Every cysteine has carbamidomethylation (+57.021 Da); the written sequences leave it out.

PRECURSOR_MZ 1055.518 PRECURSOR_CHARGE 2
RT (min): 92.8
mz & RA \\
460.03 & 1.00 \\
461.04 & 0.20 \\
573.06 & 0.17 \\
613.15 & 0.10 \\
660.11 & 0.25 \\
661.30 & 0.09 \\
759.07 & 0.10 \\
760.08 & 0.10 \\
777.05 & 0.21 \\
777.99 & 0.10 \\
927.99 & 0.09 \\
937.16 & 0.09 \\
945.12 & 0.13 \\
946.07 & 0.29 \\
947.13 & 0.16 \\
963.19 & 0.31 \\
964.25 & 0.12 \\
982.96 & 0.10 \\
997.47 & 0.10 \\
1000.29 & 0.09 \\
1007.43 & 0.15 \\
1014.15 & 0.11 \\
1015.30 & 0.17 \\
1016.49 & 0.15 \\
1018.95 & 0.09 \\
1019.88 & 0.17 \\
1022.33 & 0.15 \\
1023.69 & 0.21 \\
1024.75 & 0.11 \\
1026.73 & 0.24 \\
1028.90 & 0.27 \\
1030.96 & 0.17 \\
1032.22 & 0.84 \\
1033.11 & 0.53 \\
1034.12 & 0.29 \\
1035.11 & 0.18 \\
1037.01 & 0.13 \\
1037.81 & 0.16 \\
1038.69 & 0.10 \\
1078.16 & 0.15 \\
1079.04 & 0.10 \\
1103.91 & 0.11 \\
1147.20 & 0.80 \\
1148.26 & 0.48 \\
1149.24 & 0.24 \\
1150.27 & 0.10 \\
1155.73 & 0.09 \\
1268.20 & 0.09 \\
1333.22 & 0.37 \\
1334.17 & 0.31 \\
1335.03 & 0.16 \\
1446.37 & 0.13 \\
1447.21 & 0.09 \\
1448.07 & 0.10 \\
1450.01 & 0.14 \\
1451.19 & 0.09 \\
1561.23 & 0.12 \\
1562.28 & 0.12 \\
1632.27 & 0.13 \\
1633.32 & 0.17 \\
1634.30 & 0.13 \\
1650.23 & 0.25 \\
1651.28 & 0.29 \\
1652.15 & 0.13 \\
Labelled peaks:
| m/z | ion |
|---|---|
| 460.03 | y4 |
| 573.06 | y5 |
| 660.11 | y6 |
| 1032.22 | y9 |
| 1147.20 | y10 |
| 1333.22 | y11 |
| 1446.37 | y12 |
| 777.05 | b7 |
| 963.19 | b8 |
| 1078.16 | b9 |
| 1015.30 | y9-NH3 |
| 759.07 | b7-H2O |
| 760.08 | b7-NH3 |
| 945.12 | b8-H2O |
| 946.07 | b8-NH3 |
| 461.04 | y4 isotope |
| 661.30 | y6 isotope |
| 777.99 | b7 isotope |
| 947.13 | b8-NH3 isotope |
| 964.25 | b8 isotope |
| 1033.11 | y9 isotope |
| 1079.04 | b9 isotope |
| 1148.26 | y10 isotope |
| 1334.17 | y11 isotope |
| 1447.21 | y12 isotope |
Sequences that fit:
  SSNLFDLWDPFQSLPSTR (90%)
PTMs: none
Chemical formula: C96H140N24O30
Monoisotopic mass: 2109.0167 Da
Matched intensity: 56%
Backbone bonds with an ion: 7 of 17
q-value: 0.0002
Observed mass: 2109.021 Da

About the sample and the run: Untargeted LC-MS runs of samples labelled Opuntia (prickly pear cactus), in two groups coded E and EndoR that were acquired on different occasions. Proteolysis was carried out with trypsin. Ions fragmented via CID. MS2 resolution: low (0.5 m/z tolerance).